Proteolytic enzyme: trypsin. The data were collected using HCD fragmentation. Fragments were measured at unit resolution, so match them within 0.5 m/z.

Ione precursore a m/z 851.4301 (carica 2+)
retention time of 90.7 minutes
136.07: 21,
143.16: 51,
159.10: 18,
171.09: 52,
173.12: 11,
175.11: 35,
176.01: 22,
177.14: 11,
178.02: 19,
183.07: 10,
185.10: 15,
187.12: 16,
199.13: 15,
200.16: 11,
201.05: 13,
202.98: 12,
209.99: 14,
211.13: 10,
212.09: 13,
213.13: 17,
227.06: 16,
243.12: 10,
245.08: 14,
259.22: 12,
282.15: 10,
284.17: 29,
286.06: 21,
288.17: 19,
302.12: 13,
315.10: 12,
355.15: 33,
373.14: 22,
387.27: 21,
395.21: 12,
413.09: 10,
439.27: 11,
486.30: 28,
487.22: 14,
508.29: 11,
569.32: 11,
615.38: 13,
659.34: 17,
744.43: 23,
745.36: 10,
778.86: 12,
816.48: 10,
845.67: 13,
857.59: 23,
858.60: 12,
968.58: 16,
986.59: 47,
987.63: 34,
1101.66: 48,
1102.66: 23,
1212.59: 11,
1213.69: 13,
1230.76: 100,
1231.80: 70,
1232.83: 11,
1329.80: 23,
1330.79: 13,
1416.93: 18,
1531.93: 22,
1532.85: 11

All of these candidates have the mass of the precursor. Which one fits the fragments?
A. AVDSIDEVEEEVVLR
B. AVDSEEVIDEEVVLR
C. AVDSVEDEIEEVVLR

C, AVDSVEDEIEEVVLR. b and y ions with a match: 14 for A, 13 for B and 17 for C.

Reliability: near certain, 99%
Ions assigned: 143.16 = a(2), 171.09 = b(2), 175.11 = y(1), 286.06 = b(3), 288.17 = y(2), 355.15 = b(4)-H2O, 373.14 = b(4), 387.27 = y(3), 486.30 = y(4), 615.38 = y(5), 744.43 = y(6), 745.36 = y(6) M+1, 857.59 = y(7), 858.60 = y(7) M+1, 968.58 = y(8)-H2O, 986.59 = y(8), 987.63 = y(8) M+1, 1101.66 = y(9), 1102.66 = y(9) M+1, 1212.59 = y(10)-H2O, 1213.69 = y(10)-NH3, 1230.76 = y(10), 1231.80 = y(10) M+1, 1329.80 = y(11), 1330.79 = y(11) M+1, 1416.93 = y(12), 1531.93 = y(13), 1532.85 = y(13) M+1